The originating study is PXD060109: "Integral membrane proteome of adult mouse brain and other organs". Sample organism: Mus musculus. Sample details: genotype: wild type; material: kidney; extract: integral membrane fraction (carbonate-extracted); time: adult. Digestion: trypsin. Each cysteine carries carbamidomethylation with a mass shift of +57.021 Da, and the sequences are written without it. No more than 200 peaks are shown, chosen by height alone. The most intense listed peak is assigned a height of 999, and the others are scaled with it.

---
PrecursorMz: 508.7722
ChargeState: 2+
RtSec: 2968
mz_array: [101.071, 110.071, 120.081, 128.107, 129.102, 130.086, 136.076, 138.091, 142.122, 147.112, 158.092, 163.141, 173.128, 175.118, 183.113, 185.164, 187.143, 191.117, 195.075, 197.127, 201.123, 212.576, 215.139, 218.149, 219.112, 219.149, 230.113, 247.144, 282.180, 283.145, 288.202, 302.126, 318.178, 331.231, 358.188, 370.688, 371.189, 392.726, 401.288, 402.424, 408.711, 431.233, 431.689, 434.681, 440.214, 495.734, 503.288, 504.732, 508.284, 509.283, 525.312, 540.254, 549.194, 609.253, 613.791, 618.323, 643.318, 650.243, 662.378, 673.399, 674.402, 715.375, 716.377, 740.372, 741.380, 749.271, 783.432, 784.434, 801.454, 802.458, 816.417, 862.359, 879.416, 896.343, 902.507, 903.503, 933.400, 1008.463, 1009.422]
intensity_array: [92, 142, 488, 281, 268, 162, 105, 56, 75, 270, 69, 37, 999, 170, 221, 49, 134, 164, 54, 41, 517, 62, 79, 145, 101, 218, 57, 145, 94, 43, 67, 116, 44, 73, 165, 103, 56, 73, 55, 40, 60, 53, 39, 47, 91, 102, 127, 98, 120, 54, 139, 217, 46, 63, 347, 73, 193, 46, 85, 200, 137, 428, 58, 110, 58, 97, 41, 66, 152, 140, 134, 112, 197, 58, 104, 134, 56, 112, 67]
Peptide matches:
* SLTPDNTIR, very high
Modifications: none
Chemical formula: C42H73N13O16
Theoretical neutral mass: 1015.5298 Da
Error: +0.0 ppm
Explained intensity: 29%
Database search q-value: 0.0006
Protein match: Sialin (Slc17a5, Q8BN82)
Taxon: Mus musculus
Precursor neutral mass: 1015.530 Da
Marked peaks:
- a2, 173.128
- b2, 201.123
- y6, 715.375
- b2-H2O, 183.113
- y1, 175.118
- y6++, 358.188
- y7, 816.417
- y4, 503.288
- y5, 618.323
- y1-NH3, 158.092
- y2, 288.202
- y7++, 408.711
- y6 isotope, 716.377
Likely also present: VTVFAEGCHGHLAK, charge 3, m/z 509.26; its peaks: y1 147.112, y2 218.149, y3 331.231, y5 525.312, y8 879.416, y9 1008.463